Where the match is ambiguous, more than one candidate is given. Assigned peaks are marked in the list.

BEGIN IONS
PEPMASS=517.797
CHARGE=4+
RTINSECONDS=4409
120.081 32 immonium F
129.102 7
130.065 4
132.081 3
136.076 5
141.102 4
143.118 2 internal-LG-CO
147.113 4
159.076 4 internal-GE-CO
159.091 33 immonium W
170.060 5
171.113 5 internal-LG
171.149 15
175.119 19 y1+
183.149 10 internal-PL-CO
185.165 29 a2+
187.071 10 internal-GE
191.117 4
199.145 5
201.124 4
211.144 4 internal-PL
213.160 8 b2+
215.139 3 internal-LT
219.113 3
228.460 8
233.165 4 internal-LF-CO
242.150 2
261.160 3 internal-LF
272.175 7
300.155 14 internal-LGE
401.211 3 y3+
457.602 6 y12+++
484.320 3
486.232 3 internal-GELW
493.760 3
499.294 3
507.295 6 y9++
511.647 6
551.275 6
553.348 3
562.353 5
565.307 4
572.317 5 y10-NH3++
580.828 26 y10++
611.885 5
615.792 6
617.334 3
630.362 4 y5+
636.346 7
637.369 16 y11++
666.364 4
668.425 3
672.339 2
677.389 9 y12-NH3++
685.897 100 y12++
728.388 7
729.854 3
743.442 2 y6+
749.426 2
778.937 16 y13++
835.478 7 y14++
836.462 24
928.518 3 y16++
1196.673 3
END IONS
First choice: VLGELWPLFGGRLTKPER 0.99
Modifications: none
Formula: C97H154N26O24
Theoretical neutral mass: 2067.1629 Da
Share of listed intensity explained: 68%
Organism: Homo sapiens
Stretches of unproven order: V1-L2, G3-E4, G10-R12, T14-K15, P16-E17

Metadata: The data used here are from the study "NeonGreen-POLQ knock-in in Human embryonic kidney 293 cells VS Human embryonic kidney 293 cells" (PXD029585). The sample was sourced from Homo sapiens. Recorded for this sample: strain: HEK-293T; material: nuclear extract; extract: mNeonGreen-Trap immunoprecipitation. Protease for the digest: trypsin. Data were collected with HCD fragmentation on Orbitrap Exploris 480.